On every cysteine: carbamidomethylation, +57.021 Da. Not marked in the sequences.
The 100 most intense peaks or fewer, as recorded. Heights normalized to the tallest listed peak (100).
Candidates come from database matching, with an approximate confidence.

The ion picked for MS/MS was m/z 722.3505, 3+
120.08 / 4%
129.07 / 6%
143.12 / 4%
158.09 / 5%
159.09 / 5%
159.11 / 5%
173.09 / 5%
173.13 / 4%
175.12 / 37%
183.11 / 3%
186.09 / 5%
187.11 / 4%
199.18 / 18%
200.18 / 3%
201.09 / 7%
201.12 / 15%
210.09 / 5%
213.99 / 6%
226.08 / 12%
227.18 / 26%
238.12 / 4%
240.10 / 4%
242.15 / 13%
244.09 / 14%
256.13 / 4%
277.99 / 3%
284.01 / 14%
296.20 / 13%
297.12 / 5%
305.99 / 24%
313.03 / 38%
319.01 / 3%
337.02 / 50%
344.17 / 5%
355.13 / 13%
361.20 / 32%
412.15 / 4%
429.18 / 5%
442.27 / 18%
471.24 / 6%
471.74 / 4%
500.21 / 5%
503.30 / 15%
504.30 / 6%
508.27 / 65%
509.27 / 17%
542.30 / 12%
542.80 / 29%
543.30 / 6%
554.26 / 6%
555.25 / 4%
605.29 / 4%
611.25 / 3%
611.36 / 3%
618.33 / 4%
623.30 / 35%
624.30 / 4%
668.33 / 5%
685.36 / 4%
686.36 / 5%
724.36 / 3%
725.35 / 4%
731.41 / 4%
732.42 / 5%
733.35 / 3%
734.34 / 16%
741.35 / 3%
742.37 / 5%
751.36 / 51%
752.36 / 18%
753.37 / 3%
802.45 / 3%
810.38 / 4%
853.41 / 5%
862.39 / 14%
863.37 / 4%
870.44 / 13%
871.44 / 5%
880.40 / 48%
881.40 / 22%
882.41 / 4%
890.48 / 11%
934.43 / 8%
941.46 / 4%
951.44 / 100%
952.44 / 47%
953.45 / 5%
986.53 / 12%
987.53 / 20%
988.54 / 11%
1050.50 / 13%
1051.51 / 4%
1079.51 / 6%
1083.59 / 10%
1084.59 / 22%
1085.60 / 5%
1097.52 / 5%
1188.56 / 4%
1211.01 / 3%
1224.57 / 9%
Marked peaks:
- 120.08: immonium F
- 158.09: y1-NH3
- 159.09: immonium W
- 159.11: int. SV-CO
- 173.09: int. AE-CO
- 173.13: a2
- 175.12: y1
- 183.11: b2-H2O
- 186.09: int. GQ
- 187.11: int. SV
- 201.09: int. AE
- 201.12: b2
- 226.08: int. NE-H2O
- 242.15: int. LQ
- 244.09: int. NE
- 296.20: b3-H2O
- 344.17: y2-NH3
- 361.20: y2
- 442.27: b4
- 508.27: y3
- 509.27: y3 M+1
- 605.29: y4-H2O
- 623.30: y4
- 624.30: y4 M+1
- 668.33: b6-NH3
- 685.36: b6
- 725.35: b7-NH3
- 733.35: y5-H2O
- 734.34: y5-NH3
- 751.36: y5
- 752.36: y5 M+1
- 753.37: y5 M+2
- 853.41: b8-NH3
- 862.39: y15++
- 863.37: y6-NH3
- 870.44: b8
- 871.44: b8 M+1
- 880.40: y6
- 881.40: y6 M+1
- 882.41: y6 M+2
- 941.46: b9
- 951.44: y7
- 952.44: y7 M+1
- 953.45: y7 M+2
- 1050.50: y8
- 1051.51: y8 M+1
- 1097.52: b11-H2O
- 1224.57: y10
Suggested sequence: LSLQNEGQASSVAEQDFWR - very high, 99%
Elemental formula: C93H141N27O33 | Theoretical neutral mass: 2164.0185 Da | Share of listed intensity explained: 60% | Bond coverage: 13 of 18 | Species: Homo sapiens | Precursor neutral mass: 2164.030 Da

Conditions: The specimen is from Homo sapiens. Fragmentation | HCD.